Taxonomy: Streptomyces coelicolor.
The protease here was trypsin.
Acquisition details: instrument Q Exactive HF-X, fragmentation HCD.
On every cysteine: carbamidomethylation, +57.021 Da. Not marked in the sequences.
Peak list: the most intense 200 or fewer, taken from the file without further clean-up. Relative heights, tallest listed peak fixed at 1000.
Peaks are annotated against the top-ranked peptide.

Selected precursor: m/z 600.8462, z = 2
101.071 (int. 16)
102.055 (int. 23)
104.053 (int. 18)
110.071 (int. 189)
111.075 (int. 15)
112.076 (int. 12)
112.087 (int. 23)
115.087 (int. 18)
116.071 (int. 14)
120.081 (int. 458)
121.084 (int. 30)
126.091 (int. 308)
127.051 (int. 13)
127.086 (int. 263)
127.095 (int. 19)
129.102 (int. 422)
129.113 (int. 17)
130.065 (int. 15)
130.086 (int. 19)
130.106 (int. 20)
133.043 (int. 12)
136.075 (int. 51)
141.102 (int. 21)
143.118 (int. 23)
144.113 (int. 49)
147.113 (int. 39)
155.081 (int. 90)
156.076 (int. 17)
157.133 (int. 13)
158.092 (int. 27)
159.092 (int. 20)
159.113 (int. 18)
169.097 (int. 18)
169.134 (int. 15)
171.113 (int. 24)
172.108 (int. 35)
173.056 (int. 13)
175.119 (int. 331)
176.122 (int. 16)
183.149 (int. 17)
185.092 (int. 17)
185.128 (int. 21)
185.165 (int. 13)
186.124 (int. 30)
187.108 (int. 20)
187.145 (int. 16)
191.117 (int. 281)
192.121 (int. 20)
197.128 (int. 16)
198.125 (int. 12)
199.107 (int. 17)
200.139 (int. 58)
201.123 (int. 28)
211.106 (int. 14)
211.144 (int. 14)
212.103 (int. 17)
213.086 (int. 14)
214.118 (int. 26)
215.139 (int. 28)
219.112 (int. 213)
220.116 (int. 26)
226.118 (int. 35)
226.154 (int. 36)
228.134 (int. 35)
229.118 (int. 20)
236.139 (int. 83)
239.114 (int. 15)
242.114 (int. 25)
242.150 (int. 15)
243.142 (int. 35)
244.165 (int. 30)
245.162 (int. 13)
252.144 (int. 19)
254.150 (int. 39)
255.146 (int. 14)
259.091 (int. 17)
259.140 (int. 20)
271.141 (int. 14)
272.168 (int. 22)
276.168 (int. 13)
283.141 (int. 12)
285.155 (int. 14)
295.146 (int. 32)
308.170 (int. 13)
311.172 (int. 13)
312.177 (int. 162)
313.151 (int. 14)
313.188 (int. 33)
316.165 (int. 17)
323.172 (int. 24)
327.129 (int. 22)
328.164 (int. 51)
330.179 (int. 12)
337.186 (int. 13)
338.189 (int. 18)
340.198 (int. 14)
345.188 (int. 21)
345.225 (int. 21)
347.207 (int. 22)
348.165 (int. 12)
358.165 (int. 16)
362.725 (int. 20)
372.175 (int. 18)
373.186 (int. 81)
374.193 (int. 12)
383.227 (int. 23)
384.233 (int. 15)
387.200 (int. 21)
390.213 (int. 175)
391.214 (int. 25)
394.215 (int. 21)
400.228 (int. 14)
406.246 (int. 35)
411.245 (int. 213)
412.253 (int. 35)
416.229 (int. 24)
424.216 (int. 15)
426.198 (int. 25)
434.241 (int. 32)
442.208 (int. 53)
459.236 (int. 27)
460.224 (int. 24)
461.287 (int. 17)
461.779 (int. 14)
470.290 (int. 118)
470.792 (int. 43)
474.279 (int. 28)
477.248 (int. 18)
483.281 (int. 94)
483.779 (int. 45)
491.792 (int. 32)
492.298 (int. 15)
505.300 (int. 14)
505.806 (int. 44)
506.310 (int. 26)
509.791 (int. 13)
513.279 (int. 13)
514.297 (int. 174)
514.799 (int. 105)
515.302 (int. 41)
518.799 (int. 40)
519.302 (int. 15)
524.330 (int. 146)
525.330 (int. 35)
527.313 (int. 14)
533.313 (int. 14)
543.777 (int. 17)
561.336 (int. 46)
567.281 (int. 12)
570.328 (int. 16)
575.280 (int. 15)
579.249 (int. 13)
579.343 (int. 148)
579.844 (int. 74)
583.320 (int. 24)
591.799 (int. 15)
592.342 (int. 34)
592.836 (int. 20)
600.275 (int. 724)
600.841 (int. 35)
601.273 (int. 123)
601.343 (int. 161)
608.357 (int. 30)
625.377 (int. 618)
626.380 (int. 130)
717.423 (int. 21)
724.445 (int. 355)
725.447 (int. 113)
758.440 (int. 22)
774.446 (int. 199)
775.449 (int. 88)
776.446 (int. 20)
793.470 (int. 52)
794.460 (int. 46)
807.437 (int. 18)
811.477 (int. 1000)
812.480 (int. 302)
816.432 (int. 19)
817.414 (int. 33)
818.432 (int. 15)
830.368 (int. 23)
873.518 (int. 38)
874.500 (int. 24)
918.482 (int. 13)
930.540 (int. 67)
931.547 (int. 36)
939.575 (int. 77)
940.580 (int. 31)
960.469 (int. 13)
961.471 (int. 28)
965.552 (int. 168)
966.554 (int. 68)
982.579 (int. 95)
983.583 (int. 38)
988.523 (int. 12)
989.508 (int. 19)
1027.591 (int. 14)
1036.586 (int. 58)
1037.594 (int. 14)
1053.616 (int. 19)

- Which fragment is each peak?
  - 811.477: y7
- 625.377: y5
- 120.081: F immonium
- 724.445: y6
- 175.119: y1
- 812.480: y7 M+1
- 191.117: a2
- 411.245: y3
- 219.112: b2
- 110.071: H immonium
- 390.213: b3
- 965.552: y8-NH3
- 312.177: y2
- 524.330: y4
- 626.380: y5 M+1
- 725.447: y6 M+1
- 982.579: y8
- 483.281: y8-NH3++
- 373.186: b3-NH3
- 966.554: y8-NH3 M+1
- 1036.586: y9-NH3
- 793.470: y7-H2O
- 483.779: y8-NH3++ M+1
- 518.799: y9-NH3++
- 983.583: y8 M+1
- 525.330: y4 M+1
- 406.246: y7++
- 600.841: p++
- 313.188: y5++
- 491.792: y8++
- 121.084: F immonium M+1
- 215.139: int TI
- 201.123: int VT
- 158.092: y1-NH3
- 459.236: b4-H2O
- 220.116: b2 M+1
- 391.214: b3 M+1
- 112.087: R-NH3 immonium
- 394.215: y3-NH3
- 192.121: a2 M+1
- 362.725: y6++
- 187.108: int SV
- 259.140: int K[Carbamyl]S
- 1053.616: y9
- 159.113: int SV-CO
- 477.248: b4
- 169.097: int SV-H2O
- 129.113: R immonium
- 187.145: int TI-CO
- 176.122: y1 M+1
- 197.128: int TI-H2O
- 111.075: H immonium M+1
- 519.302: y9-NH3++ M+1
- 492.298: y8++ M+1
- 1037.594: y9-NH3 M+1
- 527.313: y9++
- 374.193: b3-NH3 M+1
- 330.179: b6-H2O++

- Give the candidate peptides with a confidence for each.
  FAK[Carbamyl]SVTIVHR (90%)

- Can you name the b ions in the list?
  b2, b3 and b4.

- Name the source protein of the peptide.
  Thioredoxin reductase (trxB, P52215), residues 168 to 177.

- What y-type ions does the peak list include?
  y1, y2, y3, y4, y5, y6, y7, y8 and y9.

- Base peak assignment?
  The signal at m/z 811.477 corresponds to y7, namely the last 7 residues (SVTIVHR), charge 1+.